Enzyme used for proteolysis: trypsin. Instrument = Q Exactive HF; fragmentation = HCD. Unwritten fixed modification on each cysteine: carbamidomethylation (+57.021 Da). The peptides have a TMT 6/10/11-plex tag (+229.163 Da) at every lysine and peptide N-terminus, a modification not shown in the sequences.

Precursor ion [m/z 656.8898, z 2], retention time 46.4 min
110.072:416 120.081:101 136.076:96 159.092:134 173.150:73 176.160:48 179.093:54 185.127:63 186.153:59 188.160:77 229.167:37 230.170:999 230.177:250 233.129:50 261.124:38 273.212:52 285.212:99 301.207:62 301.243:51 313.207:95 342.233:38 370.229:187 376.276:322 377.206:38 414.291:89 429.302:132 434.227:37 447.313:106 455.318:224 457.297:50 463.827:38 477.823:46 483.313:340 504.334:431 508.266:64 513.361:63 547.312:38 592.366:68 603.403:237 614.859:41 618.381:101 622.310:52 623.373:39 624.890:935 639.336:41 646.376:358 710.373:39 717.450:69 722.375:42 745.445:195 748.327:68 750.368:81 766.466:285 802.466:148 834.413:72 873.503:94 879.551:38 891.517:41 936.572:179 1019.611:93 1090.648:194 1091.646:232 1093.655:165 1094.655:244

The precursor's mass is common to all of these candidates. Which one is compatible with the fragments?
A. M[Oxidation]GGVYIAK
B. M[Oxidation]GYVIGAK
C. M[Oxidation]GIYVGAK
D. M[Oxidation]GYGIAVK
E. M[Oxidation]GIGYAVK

C
Match counts for b and y ions: 6 for A, 7 for B, 11 for C, 5 for D and 7 for E.

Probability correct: 99%
Peak assignments:
230.170 → cleaved tag
624.890 → precursor-64(2+)
504.334 → y3
646.376 → b4-64
483.313 → b3-64
376.276 → y1
766.466 → y5
603.403 → y4
745.445 → b5-64
370.229 → b2-64
936.572 → y7
802.466 → b6-64
429.302 → y2-18
447.313 → y2
136.076 → imm(Y)
873.503 → b7-64
710.373 → b4
547.312 → b3
879.551 → y6
377.206 → b1
434.227 → b2